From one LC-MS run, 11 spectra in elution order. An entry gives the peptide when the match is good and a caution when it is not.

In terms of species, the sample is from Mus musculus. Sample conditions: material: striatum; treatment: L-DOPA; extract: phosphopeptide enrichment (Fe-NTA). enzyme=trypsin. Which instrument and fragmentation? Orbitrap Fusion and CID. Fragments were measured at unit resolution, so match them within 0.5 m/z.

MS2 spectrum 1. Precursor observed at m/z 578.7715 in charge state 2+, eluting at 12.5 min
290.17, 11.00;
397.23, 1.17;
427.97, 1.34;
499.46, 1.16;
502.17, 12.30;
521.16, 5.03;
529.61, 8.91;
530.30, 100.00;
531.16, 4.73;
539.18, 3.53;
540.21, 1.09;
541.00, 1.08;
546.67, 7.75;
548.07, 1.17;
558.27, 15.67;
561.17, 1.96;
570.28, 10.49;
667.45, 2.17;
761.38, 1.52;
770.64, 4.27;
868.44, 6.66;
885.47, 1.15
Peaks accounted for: nothing assigned
Plausible peptides: no confident match

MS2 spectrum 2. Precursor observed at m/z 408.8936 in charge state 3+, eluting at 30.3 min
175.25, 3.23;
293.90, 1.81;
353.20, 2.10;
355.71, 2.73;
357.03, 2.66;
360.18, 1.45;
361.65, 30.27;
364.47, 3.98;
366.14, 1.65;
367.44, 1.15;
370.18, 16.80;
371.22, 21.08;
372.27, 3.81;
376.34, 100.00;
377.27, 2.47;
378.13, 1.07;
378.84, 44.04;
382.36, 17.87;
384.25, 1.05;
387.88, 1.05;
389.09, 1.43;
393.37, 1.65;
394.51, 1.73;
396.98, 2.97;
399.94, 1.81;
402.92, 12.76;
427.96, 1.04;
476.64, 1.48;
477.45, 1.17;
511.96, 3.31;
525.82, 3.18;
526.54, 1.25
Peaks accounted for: 175.25 (y1 +R), 371.22 (y3 +PV), 525.82 (b7++), 353.20 (y3-H2O), 378.84 (b5-H3PO4++), 376.34 (parent-H3PO4+++), 402.92 (parent-H2O+++), 372.27 (y3 13C)
Plausible peptides:
1. [TMT6plex]-RLSTS[Phospho]PVR (30%)
2. something else (70%)

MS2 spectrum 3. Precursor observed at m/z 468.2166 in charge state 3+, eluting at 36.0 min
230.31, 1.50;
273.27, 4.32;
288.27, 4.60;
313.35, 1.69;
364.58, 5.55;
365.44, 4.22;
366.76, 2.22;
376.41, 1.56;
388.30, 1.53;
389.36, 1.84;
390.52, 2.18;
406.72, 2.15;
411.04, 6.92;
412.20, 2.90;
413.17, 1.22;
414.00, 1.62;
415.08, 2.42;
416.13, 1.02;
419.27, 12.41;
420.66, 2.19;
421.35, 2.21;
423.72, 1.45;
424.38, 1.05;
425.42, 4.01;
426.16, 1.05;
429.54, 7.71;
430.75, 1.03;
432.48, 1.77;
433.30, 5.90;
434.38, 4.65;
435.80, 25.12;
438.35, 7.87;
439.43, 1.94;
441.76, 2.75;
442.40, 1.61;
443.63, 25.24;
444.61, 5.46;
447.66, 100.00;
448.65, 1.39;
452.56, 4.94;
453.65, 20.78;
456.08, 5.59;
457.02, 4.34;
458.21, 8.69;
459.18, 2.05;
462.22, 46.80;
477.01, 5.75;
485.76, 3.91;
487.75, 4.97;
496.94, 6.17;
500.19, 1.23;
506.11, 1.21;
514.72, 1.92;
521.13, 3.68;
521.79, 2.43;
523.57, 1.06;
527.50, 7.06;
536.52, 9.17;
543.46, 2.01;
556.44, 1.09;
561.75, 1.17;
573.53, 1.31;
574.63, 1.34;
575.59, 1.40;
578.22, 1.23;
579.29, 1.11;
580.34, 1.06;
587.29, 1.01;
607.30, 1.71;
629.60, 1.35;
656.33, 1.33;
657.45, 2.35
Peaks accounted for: nothing assigned
Plausible peptides: not identified

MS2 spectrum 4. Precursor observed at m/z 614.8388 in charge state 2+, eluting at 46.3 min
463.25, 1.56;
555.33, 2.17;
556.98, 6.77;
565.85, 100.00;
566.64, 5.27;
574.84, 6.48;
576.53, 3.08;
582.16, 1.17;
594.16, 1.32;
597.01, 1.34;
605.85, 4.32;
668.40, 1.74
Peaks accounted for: 576.53 (y3 +LSK[TMT6plex]), 555.33 (b4-H3PO4), 668.40 (b5-H3PO4), 565.85 (parent-H3PO4++), 605.85 (parent-H2O++)
Plausible peptides:
1. [TMT6plex]-AGS[Phospho]QLSK[TMT6plex] (45%)
2. something else (55%)

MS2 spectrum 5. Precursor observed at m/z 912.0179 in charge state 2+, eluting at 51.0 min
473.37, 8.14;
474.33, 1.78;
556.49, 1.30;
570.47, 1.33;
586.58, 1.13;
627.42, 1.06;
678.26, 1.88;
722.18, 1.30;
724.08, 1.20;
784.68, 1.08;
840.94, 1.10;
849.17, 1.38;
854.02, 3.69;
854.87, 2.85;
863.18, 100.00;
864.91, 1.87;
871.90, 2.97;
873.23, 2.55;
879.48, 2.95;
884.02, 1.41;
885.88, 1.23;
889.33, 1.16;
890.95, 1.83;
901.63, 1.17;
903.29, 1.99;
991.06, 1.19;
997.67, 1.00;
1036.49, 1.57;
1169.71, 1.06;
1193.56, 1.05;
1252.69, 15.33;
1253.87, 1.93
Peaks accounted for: nothing assigned
Plausible peptides: no peptide assigned

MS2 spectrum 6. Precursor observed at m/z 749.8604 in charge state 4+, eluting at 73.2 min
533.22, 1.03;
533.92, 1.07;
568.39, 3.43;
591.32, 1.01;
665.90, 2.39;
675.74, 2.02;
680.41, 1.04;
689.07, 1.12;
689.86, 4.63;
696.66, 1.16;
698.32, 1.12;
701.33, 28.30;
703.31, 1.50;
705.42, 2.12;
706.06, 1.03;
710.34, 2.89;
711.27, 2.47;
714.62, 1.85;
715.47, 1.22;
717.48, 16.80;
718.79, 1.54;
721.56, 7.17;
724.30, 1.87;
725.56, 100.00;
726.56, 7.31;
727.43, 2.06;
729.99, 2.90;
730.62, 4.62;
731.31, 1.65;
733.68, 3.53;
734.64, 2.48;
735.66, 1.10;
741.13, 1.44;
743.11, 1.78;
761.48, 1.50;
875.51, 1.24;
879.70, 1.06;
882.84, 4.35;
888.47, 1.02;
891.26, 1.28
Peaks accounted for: nothing assigned
Plausible peptides: unknown

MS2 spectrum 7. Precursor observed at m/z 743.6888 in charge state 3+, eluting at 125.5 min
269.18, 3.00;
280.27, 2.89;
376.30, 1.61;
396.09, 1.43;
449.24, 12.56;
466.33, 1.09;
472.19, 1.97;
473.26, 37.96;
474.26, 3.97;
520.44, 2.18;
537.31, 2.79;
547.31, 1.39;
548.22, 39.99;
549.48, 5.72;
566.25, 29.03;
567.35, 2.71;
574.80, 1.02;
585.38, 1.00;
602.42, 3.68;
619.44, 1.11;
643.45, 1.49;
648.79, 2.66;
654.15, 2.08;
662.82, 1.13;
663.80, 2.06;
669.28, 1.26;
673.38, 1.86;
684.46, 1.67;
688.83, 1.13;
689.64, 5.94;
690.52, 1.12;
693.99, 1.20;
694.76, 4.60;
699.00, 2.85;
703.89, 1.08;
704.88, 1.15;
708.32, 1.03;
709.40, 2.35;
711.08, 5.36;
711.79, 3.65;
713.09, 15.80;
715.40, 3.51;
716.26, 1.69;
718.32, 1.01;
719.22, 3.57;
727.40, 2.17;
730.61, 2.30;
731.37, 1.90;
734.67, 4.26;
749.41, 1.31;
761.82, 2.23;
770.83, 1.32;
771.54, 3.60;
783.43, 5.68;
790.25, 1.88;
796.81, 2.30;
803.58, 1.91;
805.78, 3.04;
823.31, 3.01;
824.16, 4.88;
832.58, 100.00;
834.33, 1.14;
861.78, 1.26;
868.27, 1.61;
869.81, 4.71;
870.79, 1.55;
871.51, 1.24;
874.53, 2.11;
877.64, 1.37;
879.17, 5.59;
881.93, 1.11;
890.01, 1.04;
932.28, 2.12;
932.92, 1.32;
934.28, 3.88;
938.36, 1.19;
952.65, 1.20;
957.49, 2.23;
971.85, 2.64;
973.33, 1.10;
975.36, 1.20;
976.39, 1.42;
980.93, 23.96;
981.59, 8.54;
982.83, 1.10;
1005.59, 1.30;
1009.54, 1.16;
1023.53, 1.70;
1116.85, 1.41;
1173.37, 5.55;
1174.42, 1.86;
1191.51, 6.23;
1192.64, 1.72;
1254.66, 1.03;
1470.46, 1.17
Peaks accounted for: nothing assigned
Plausible peptides: no peptide assigned

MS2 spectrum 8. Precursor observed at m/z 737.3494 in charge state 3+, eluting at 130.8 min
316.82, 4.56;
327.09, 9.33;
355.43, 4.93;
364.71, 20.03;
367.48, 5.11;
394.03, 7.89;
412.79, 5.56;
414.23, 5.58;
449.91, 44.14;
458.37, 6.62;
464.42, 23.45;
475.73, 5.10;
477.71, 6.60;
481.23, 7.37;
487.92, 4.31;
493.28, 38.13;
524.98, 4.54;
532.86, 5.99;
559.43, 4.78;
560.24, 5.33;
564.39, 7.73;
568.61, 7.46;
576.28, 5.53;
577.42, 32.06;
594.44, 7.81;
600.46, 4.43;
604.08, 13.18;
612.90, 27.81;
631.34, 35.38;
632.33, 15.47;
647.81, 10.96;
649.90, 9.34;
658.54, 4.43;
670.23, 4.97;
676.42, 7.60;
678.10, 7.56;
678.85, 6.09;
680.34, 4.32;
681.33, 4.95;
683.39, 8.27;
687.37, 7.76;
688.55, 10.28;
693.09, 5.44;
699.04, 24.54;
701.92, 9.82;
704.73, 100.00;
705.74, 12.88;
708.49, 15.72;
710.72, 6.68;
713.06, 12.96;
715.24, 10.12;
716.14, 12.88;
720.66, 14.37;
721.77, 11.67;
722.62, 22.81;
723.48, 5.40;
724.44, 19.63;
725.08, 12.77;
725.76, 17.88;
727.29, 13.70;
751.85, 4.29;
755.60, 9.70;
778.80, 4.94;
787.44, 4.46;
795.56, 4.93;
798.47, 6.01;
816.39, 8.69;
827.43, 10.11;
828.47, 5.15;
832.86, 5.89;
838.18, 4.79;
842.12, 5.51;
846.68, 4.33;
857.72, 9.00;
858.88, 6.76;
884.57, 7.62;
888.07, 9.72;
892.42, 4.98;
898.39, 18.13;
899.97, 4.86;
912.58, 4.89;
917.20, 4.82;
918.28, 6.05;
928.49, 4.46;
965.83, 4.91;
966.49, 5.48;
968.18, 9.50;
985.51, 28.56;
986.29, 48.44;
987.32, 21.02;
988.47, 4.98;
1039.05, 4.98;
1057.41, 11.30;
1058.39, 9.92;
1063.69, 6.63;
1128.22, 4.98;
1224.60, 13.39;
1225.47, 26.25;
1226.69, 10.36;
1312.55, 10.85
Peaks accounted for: 985.51 (y9), 577.42 (y11++ +PA), 1224.60 (y12 +A), 612.90 (y12++), 715.24 (b7), 986.29 (b9 +RD), 1057.41 (b10 +A), 1225.47 (b12 +PA), 857.72 (b17++), 327.09 (b3-H2O), 481.23 (b5-H2O), 987.32 (b9 13C)
Plausible peptides:
1. [Acetyl]-NSTPGDTRDAPAPSHPAPSHR (75%)
2. something else (25%)

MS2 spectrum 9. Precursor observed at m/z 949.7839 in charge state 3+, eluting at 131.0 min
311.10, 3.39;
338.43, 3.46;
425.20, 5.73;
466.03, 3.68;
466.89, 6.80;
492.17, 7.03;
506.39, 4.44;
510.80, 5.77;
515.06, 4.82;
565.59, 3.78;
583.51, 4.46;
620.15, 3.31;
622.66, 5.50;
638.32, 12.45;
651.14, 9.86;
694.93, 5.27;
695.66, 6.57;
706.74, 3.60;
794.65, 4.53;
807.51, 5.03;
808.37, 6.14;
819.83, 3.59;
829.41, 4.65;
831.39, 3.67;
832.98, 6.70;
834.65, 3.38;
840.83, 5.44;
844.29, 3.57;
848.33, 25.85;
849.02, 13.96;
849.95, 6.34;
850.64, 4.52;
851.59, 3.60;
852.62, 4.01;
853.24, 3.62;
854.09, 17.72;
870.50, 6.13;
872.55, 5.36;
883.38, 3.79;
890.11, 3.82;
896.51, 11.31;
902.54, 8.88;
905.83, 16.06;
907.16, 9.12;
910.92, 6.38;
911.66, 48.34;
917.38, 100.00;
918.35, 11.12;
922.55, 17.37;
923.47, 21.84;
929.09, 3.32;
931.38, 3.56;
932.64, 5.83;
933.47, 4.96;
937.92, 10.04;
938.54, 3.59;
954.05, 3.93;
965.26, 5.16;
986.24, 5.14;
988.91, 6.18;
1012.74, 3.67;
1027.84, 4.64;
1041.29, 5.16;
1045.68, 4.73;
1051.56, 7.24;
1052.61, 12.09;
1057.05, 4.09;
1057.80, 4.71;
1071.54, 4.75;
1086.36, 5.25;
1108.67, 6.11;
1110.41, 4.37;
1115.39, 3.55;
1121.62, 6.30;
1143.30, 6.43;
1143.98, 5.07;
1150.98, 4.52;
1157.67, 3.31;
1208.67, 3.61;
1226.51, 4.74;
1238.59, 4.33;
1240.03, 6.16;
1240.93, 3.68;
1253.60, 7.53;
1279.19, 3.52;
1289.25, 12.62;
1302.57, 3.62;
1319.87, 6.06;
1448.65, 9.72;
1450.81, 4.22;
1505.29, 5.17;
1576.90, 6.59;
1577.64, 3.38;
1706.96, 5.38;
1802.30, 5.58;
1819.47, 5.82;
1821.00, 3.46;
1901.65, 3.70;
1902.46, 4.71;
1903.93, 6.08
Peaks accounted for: nothing assigned
Plausible peptides: no confident match

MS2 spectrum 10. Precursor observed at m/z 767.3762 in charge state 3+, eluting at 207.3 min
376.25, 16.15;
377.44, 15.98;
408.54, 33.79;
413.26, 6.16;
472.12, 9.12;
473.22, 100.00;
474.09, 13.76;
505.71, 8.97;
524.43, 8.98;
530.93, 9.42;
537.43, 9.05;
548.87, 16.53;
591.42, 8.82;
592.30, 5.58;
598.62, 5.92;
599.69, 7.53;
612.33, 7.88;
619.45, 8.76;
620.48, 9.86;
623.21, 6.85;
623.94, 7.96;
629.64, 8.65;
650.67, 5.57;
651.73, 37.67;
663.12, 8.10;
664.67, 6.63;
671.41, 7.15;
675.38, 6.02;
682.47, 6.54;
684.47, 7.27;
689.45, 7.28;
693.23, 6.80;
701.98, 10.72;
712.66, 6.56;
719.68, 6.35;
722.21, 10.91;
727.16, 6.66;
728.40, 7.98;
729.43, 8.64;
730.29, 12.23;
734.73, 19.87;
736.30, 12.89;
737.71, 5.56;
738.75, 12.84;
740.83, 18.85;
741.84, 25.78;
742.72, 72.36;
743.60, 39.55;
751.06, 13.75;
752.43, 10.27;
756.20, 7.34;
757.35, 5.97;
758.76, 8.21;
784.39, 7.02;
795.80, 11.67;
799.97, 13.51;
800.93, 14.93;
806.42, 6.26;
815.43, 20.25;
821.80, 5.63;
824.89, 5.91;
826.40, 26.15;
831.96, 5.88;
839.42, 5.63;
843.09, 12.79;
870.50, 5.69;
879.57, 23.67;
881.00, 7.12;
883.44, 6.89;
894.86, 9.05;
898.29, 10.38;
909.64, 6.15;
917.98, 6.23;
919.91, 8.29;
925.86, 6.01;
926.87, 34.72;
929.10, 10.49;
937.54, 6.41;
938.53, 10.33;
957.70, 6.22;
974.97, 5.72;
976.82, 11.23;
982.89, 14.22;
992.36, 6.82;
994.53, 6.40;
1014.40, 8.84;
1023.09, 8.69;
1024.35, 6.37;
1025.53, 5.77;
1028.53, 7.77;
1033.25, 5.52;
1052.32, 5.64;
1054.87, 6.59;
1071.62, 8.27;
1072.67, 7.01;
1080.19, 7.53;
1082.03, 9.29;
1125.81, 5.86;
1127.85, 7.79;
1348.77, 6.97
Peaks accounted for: nothing assigned
Plausible peptides: no peptide assigned

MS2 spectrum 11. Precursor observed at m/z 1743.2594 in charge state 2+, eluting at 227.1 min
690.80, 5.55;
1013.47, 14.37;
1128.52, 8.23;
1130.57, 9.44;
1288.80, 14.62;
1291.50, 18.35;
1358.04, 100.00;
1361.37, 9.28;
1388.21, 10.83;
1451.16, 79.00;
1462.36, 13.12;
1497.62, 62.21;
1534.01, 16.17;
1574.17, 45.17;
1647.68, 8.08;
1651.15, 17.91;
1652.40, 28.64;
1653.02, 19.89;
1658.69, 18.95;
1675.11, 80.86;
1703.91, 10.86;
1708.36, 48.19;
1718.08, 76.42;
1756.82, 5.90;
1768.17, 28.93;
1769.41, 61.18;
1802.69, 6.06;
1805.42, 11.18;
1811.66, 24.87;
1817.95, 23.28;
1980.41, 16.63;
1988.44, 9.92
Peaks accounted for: nothing assigned
Plausible peptides: no peptide assigned